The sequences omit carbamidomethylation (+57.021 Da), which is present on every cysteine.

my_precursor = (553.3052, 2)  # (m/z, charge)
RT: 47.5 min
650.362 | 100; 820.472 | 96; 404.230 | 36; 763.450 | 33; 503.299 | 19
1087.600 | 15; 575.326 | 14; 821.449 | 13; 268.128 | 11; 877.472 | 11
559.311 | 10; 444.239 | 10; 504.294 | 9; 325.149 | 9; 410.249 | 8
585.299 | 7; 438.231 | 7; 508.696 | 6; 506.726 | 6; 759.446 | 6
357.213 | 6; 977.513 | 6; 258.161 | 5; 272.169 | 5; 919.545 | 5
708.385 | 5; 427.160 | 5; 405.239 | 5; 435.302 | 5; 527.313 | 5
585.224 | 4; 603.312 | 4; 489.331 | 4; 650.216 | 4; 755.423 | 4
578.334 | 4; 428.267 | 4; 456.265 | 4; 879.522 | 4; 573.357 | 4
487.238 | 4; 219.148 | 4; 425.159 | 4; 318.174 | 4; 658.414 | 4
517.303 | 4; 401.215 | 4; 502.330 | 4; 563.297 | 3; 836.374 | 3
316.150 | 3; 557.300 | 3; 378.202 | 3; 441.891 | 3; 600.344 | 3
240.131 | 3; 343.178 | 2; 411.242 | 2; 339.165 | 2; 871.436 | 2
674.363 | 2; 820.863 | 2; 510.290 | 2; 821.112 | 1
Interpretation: EGVGLFVWAK
Posterior probability: 0.99
Elemental formula: C54H80N12O13
Monoisotopic mass: 1104.5968 Da
Explained intensity: 56%
Bond coverage: 6 of 9
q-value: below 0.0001
Order not shown by the fragments: E1-G2, W8-K10
Explained peaks: 650.362 (y5), 820.472 (y7), 404.230 (y3), 763.450 (y6), 503.299 (y4), 268.128 (b3-18), 325.149 (b4-18), 585.299 (b6-18), 438.231 (b5-18), 919.545 (y8), 603.312 (b6)

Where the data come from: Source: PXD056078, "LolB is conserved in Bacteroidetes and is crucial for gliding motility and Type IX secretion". The sample is from Flavobacterium johnsoniae. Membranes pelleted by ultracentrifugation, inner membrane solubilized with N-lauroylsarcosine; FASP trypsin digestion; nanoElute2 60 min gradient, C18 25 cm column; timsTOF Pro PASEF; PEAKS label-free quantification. The sample was digested using trypsin. For these measurements the instrument was timsTOF Pro.